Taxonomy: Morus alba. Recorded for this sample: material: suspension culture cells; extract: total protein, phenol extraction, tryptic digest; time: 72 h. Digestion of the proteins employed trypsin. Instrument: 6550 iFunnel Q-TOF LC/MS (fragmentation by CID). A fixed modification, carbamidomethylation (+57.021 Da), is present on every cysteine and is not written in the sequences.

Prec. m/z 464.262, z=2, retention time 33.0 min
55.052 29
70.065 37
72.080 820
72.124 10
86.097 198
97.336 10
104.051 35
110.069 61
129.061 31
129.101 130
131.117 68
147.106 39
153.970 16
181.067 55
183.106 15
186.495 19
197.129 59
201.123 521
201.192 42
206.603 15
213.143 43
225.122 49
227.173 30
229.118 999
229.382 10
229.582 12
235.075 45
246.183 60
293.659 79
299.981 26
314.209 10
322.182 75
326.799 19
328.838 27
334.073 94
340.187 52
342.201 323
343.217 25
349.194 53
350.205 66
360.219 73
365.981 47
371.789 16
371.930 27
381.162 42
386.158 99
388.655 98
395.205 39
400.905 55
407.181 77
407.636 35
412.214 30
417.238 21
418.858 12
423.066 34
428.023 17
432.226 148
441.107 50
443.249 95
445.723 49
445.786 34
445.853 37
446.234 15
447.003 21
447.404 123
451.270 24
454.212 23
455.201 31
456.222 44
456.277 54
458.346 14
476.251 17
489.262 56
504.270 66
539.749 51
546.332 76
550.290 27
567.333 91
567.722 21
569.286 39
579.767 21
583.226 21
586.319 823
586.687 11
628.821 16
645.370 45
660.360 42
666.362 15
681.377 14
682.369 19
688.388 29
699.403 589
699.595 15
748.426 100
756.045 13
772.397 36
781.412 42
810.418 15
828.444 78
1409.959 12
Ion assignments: 246.183 y2 +VK, 360.219 y3 +N, 489.262 y4 +E, 586.319 y5 +P, 293.659 y5^2, 699.403 y6 +L, 350.205 y6^2, 828.444 y7 +E, 229.118 b2 +VE, 342.201 b3 +L, 781.412 b7, 129.101 y1-H2O, 569.286 y5-NH3, 682.369 y6-NH3, 550.290 b5-H2O, 201.123 a2, 314.209 a3, 340.187 ELP internal, 70.065 P immonium, 72.080 V immonium, 86.097 L/I immonium
Plausible peptides:
  VELPENVK	99%
Chemical formula: C41H70N10O14
Calculated monoisotopic mass: 926.5073 Da
Cleavages seen: 7 of 7
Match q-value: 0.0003
From protein: Elongation factor Tu (L484_025018, W9QVI5)
Protein positions: 421-428
Measured neutral mass: 926.509 Da